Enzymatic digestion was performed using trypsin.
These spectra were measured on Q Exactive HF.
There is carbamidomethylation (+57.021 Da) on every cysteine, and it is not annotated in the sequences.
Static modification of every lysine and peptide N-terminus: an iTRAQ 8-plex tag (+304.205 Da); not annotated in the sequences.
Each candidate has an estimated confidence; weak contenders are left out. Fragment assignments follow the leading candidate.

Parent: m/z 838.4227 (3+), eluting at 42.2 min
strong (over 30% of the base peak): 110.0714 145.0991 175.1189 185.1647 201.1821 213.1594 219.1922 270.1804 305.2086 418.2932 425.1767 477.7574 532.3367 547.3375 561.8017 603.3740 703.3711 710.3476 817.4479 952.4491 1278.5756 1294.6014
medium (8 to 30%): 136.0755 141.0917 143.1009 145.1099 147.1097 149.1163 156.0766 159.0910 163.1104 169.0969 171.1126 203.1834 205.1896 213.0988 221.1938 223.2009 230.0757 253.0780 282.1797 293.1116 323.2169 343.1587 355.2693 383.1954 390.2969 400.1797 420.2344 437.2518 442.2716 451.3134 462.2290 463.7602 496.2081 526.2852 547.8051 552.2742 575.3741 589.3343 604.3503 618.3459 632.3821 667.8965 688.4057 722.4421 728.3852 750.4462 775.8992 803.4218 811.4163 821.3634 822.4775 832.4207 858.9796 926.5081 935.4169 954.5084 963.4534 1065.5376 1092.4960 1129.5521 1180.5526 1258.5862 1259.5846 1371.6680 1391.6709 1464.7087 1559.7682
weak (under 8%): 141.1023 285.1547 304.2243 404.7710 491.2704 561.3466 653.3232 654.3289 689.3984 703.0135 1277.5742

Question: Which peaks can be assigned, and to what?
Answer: y1 +R = 175.1189, y7 = 703.3711, y8 +E = 832.4207, y9 +M = 963.4534, y10 +E = 1092.4960, y11 +W = 1278.5756, y12 +I = 1391.6709, b1 +H = 442.2716, b2 +F = 589.3343, b3 +V = 688.4057, b4 +E = 817.4479, b5 +H = 954.5084, b5(2+) = 477.7574, b6(2+) +P = 526.2852, b7(2+) +A = 561.8017, b8(2+) +I = 618.3459, b10(2+) +WE = 775.8992, a2 = 561.3466, a5 = 926.5081, PAI internal = 282.1797, imm H = 110.0714, imm W = 159.0910

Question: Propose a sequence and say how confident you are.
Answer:
1. HFVEHPAIWEMEPSLGSSR (0.99)
Probably mixed in: LEPNDILDASER [z=2] - y4 = 462.2290, b2 = 547.3375, y7 = 803.4218, y10 = 1129.5521, y11 = 1258.5862